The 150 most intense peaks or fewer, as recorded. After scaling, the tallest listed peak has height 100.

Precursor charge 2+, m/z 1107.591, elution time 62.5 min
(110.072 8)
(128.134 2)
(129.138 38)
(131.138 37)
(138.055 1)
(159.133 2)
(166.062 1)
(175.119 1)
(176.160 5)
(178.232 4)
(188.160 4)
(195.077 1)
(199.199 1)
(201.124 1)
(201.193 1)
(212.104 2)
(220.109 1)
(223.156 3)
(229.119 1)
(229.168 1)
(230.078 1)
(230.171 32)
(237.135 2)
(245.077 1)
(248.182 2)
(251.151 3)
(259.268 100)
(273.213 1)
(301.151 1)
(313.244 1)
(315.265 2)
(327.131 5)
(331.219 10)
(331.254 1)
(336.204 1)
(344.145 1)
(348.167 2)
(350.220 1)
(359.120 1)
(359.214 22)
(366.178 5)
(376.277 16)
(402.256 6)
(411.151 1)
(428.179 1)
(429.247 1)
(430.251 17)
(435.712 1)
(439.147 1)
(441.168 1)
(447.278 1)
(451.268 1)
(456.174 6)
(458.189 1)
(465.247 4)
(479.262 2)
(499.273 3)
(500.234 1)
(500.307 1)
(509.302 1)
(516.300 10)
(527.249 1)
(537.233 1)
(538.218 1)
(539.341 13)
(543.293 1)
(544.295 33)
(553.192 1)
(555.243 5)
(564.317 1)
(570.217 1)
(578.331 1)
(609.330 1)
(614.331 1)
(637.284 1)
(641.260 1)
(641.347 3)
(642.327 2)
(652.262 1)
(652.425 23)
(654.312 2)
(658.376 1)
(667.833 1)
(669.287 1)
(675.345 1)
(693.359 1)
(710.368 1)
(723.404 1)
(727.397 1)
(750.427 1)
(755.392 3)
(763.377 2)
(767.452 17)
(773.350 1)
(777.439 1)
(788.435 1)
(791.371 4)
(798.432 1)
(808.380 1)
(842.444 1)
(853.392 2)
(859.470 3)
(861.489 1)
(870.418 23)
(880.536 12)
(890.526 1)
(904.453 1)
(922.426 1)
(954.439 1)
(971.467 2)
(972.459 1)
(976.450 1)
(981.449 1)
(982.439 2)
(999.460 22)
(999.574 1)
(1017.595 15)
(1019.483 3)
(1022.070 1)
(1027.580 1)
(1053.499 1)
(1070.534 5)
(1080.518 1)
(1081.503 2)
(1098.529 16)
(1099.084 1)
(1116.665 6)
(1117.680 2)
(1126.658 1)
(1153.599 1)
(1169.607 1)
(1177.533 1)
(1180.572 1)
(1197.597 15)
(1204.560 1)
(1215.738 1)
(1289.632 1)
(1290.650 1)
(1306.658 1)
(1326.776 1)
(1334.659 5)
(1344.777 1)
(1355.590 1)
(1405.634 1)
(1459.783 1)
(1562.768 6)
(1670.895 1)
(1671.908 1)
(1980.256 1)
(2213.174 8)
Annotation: {"376.277": "y1", "539.341": "y2", "652.425": "y3", "767.452": "y4", "880.536": "y5", "1017.595": "y6", "1116.665": "y7", "1215.738": "y8", "1344.777": "y9", "1670.895": "y12", "359.214": "b1", "430.251": "b2", "544.295": "b3", "641.347": "b4", "755.392": "b5", "870.418": "b6", "999.460": "b7", "1098.529": "b8", "1197.597": "b9", "1334.659": "b10", "667.833": "b10^2+", "1562.768": "b12", "750.427": "y4-NH3", "1326.776": "y9-H2O", "853.392": "b6-NH3", "981.449": "b7-H2O", "982.439": "b7-NH3", "1080.518": "b8-H2O", "1081.503": "b8-NH3", "1180.572": "b9-NH3", "331.219": "a1", "402.256": "a2", "516.300": "a3", "727.397": "a5", "971.467": "a7", "1070.534": "a8", "1169.607": "a9", "1306.658": "a10", "1099.084": "parent-NH3^2+", "201.124": "int. EV-CO", "212.104": "int. NP", "223.156": "int. HI-CO", "229.119": "int. EV", "230.078": "int. ND", "237.135": "int. VH", "245.077": "int. DE", "251.151": "int. HI", "327.131": "int. PND", "336.204": "int. VVH", "344.145": "int. DEV", "350.220": "int. VHI", "359.120": "int. NDE", "366.178": "int. HID", "456.174": "int. PNDE", "458.189": "int. NDEV", "465.247": "int. EVVH", "479.262": "int. HIDL", "555.243": "int. PNDEV", "654.312": "int. PNDEVV", "110.072": "immonium H", "230.171": "tag ion", "128.134": "reporter ion", "129.138": "reporter ion", "131.138": "reporter ion", "1671.908": "y12 isotope"}
Proposed peptide: [TMT6plex]-EANPNDEVVHIDLYK[TMT6plex]
P(correct): 0.99
Elemental formula: C93[13C]8H158N22[15N]2O31
Monoisotopic mass: 2213.1734 Da
Protein: FMN-dependent NADH:quinone oxidoreductase 2 (azoR2, O32224)
Protein positions: 32-46
Observed mass: 2213.167 Da

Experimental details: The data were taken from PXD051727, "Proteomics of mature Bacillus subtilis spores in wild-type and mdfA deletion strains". Material from Bacillus subtilis PY79 was analysed. The study asks how metabolic differentiation during sporulation, which depends on the mdfA (yjbA) gene, affects the proteome of mature Bacillus subtilis spores. Wild-type and mdfA deletion spores were labelled with two TMT10plex tags (129C and 130N), combined, and split into eight high-pH reversed-phase fractions. Sample details: strain: PY79; material: mature spores; extract: high pH reversed-phase peptide fraction; fraction: 1. Digest: trypsin. Analysis was carried out on Orbitrap Fusion.